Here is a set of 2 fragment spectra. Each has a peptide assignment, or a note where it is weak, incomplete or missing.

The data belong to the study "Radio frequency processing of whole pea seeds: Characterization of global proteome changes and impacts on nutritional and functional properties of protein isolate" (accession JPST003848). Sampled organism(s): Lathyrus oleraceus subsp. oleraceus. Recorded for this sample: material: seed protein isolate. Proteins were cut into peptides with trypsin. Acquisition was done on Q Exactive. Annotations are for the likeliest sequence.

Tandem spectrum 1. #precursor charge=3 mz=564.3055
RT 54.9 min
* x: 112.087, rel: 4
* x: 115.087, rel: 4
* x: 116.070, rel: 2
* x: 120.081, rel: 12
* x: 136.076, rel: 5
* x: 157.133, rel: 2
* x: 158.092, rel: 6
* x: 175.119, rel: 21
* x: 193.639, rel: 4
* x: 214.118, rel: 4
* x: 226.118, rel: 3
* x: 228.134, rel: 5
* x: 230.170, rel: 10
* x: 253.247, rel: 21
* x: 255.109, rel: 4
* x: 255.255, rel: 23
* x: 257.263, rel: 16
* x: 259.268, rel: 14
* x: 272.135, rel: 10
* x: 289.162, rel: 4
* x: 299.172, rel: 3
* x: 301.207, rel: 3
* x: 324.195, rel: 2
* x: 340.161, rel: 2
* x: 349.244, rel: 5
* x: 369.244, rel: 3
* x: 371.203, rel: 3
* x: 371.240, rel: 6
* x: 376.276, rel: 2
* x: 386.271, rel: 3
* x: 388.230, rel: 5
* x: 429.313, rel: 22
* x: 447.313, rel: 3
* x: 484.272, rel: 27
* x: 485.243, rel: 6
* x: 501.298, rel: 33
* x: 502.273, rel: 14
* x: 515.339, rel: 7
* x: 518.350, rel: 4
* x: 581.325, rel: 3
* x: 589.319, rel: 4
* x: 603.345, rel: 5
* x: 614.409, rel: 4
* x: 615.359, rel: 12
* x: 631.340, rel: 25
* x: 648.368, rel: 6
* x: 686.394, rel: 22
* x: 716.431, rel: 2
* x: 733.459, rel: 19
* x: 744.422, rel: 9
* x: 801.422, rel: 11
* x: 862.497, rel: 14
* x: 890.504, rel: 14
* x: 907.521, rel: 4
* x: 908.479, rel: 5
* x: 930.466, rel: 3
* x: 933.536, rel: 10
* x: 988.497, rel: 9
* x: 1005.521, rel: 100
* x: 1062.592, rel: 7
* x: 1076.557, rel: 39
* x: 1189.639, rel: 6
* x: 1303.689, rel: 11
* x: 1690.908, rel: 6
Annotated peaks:
ion	m/z
y1	175.119
y2	289.162
y3	388.230
y4	502.273
y5	615.359
y6	686.394
y7	801.422
y8	930.466
b1	386.271
b1^2+	193.639
b2	501.298
b3	648.368
b6	1005.521
b7	1076.557
b8	1189.639
b9	1303.689
y1-NH3	158.092
y2-NH3	272.135
y3-NH3	371.203
y4-NH3	485.243
b2-NH3	484.272
b3-NH3	631.340
b4-NH3	744.422
b6-NH3	988.497
parent	1690.908
internal NV	214.118
internal LN	228.134
internal ALN	299.172
Imm-R-NH3	112.087
Imm-F	120.081
intact tag	230.170
Proposed sequence: (tmt)-RDFLEDALNVNR
Conf.: favoured, 75%

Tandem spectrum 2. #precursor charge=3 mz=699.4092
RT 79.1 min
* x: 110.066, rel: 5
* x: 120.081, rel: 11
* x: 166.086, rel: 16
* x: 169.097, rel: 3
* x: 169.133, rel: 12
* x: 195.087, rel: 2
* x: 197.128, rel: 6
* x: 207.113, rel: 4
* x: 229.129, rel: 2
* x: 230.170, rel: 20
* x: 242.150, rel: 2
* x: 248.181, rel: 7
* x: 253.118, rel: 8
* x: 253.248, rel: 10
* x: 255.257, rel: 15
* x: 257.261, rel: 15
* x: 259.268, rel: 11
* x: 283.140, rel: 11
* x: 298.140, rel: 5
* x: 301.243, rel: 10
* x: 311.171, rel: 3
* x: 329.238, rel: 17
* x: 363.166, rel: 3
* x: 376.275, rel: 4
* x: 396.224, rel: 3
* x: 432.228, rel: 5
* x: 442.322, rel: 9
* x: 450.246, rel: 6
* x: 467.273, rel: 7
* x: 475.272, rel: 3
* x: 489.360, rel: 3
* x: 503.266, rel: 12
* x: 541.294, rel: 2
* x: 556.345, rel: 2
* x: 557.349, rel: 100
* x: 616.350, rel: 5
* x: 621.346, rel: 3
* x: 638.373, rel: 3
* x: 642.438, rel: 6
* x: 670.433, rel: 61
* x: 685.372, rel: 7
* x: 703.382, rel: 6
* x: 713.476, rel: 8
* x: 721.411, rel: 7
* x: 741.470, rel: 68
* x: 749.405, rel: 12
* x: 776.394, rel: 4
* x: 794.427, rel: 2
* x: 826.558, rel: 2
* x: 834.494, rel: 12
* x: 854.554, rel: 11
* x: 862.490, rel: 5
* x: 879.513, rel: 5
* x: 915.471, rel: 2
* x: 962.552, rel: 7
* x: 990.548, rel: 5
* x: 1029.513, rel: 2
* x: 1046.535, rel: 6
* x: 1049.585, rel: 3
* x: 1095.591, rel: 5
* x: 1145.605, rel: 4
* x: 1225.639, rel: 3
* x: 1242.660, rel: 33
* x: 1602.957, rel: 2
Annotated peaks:
ion	m/z
y1	166.086
y2	253.118
y7	776.394
y9	1046.535
y10	1145.605
y11	1242.660
b1	329.238
b2	442.322
b3	557.349
b4	670.433
b5	741.470
b6	854.554
b13	1602.957
y3-H2O	363.166
y8-NH3	915.471
y9-NH3	1029.513
y11-NH3	1225.639
a1	301.243
a4	642.438
a5	713.476
a6	826.558
internal PV-CO	169.133
internal PV	197.128
internal QL	242.150
internal PGQ	283.140
internal PVN	311.171
internal PGQL	396.224
internal PVNR	467.273
internal PVNRPG	621.346
Imm-F	120.081
intact tag	230.170
Proposed sequence: (tmt)-VLDLAIPVNRPGQLQSF
Conf.: uncertain, 50%
Also possible: (tmt)-VLDLAIPVNRPGQIQSF (uncertain, 50%)